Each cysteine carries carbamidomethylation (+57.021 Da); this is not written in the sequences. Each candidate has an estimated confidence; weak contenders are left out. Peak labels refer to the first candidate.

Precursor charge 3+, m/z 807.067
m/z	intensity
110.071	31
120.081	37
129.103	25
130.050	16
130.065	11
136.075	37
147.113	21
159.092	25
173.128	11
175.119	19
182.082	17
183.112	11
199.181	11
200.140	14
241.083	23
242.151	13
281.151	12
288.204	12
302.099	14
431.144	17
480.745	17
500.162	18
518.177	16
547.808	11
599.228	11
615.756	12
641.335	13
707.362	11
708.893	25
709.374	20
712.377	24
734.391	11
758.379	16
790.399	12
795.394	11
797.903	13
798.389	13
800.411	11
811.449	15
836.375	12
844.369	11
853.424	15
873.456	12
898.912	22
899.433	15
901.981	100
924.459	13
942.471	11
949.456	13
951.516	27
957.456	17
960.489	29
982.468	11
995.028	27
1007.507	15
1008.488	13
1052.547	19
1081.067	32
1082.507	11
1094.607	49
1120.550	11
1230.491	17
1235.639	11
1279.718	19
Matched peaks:
175.119 y1 +R
641.335 y5
712.377 y6 +A
811.449 y7 +V
1094.607 y10 +PSV
547.808 y10^2
1279.718 y12 +GK
708.893 y13^2 +H
873.456 y16^2 +ESI
901.981 y17^2 +G
951.516 y18^2 +V
995.028 y19^2 +S
1052.547 y20^2 +D
1081.067 y21^2 +G
130.050 b1 +(+42.01)-S
431.144 b4 +EGD
518.177 b5 +S
241.083 b2-H2O
500.162 b5-H2O
599.228 b6-H2O
242.151 VAA internal
302.099 EGD internal
110.071 immonium H
120.081 immonium F
First choice: (+42.01)-SEGDSVGESIHGKPSVVAAFFTR
Match confidence: 99%
Also possible: n/a
Elemental formula: C106H163N29O36; Monoisotopic mass: 2418.1816 Da; Share of listed intensity explained: 50%; Backbone bonds with an ion: 14 of 22; Neutral mass: 2418.179 Da; Residues the ladder does not order: E8-I10, G12-K13, P14-V16, A19-T22

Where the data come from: The analysed material came from Scophthalmus maximus. Experimental condition: material: liver lipid droplets; time: 48 hours post-injection; treatment: PBS injection (control). Cleavage enzyme: trypsin. Which instrument and fragmentation? Q Exactive HF and HCD.